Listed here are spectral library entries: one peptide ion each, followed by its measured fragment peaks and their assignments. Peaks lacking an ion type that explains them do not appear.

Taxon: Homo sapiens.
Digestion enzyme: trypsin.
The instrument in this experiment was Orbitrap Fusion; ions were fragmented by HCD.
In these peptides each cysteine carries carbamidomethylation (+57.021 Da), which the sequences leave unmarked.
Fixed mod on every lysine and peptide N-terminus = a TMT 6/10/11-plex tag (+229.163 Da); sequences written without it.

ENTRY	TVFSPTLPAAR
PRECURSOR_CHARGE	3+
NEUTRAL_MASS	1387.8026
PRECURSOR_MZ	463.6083
"m/z","Abund","Ion"
"120.081","26","F immonium"
"175.119","12","y(1)"
"207.627","5","y(4)^2+"
"230.170","100","intact tag"
"306.182","5","y(6)-NH3^2+"
"317.193","6","y(3)"
"331.215","9","b(1)"
"397.218","6","y(4)-NH3"
"402.292","4","a(2)"
"414.246","29","y(4)"
"430.286","20","b(2)"
"527.332","6","y(5)"
"549.357","4","a(3)"
"577.353","16","b(3)"
"628.377","5","y(6)"
"646.376","5","b(4)-H2O"
"664.385","15","b(4)"
"725.435","4","y(7)"
Est. probability: 99%

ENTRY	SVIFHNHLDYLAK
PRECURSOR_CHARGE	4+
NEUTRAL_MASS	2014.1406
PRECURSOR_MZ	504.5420
"m/z","Abund","Ion"
"120.081","17","F immonium"
"136.075","58","Y immonium"
"230.170","25","intact tag"
"252.109","9","internal-HN"
"317.201","8","b(1)"
"355.536","5","b(7)^3+"
"366.176","5","internal-HLD"
"376.275","51","y(1)"
"407.243","11","b(5)^2+"
"416.270","21","b(2)"
"431.568","26","b(9)^3+"
"447.312","100","y(2)"
"464.266","20","b(6)^2+"
"523.791","5","b(7)-H2O^2+"
"529.351","18","b(3)"
"532.796","36","b(7)^2+"
"560.395","14","y(3)"
"589.330","7","b(8)^2+"
"638.341","11","b(9)-NH3^2+"
"646.850","50","b(9)^2+"
"676.422","23","b(4)"
"813.482","14","b(5)"
"927.523","16","b(6)"
Est. probability: 99%

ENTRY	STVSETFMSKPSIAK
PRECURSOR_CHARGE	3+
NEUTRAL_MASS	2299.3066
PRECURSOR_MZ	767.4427
"m/z","Abund","Ion"
"120.080","10","F immonium"
"230.170","100","intact tag"
"289.208","6","a(1)"
"317.200","12","b(1)"
"376.276","27","y(1)"
"390.256","4","a(2)"
"418.248","13","b(2)"
"445.299","3","internal-SK"
"447.313","18","y(2)"
"489.330","5","a(3)"
"517.318","11","b(3)"
"551.372","6","y(6)^2+"
"560.397","4","y(3)"
"586.342","3","b(4)-H2O"
"594.893","5","y(7)^2+"
"604.347","8","b(4)"
"647.438","7","y(4)"
"660.412","3","y(8)^2+"
"705.401","3","a(5)"
"723.411","3","internal-FMSK"
"733.392","14","b(5)"
"733.943","2","y(9)^2+"
"744.482","60","y(5)"
"761.438","6","p-H2O^3+"
"769.925","4","b(10)-H2O^2+"
"778.919","13","b(10)^2+"
"784.475","4","y(10)^2+"
"816.429","3","b(6)-H2O"
"834.441","11","b(6)"
"870.969","6","b(12)^2+"
"892.518","8","y(12)^2+"
"927.518","5","b(13)^2+"
"953.509","4","a(7)"
"963.508","5","b(7)-H2O"
"981.512","10","b(7)"
"1101.738","3","y(6)"
"1112.544","9","b(8)"
"1181.565","3","b(9)-H2O"
"1188.779","4","y(7)"
"1199.571","8","b(9)"
Est. probability: 99%

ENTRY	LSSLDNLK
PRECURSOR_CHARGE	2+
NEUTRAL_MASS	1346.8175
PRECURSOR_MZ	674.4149
"m/z","Abund","Ion"
"230.169","100","intact tag"
"315.258","19","a(1)"
"343.253","24","b(1)"
"376.275","30","y(1)"
"402.291","3","a(2)"
"430.286","12","b(2)"
"451.266","12","y(6)-NH3^2+"
"489.363","11","y(2)"
"499.310","3","b(3)-H2O"
"517.318","21","b(3)"
"586.373","3","y(3)-NH3"
"602.410","9","a(4)"
"603.401","58","y(3)"
"630.400","11","b(4)"
"665.407","4","p-H2O^2+"
"701.403","3","y(4)-NH3"
"718.427","23","y(4)"
"745.429","46","b(5)"
"859.469","12","b(6)"
"900.529","2","y(6)-H2O"
"918.544","6","y(6)"
"972.553","5","b(7)"
"1005.579","13","y(7)"
Est. probability: 99%

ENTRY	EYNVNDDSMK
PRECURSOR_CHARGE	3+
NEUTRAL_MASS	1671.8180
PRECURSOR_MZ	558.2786
"m/z","Abund","Ion"
"136.076","13","Y immonium"
"230.077","7","internal-ND"
"230.170","56","intact tag"
"331.217","5","a(1)"
"359.210","38","b(1)"
"376.274","100","y(1)"
"494.281","10","a(2)"
"507.314","39","y(2)"
"522.275","47","b(2)"
"576.336","6","y(3)-H2O"
"594.346","37","y(3)"
"608.319","22","a(3)"
"636.317","100","b(3)"
"707.391","13","a(4)"
"709.371","12","y(4)"
"735.385","16","b(4)"
"824.396","6","y(5)"
Est. probability: 99%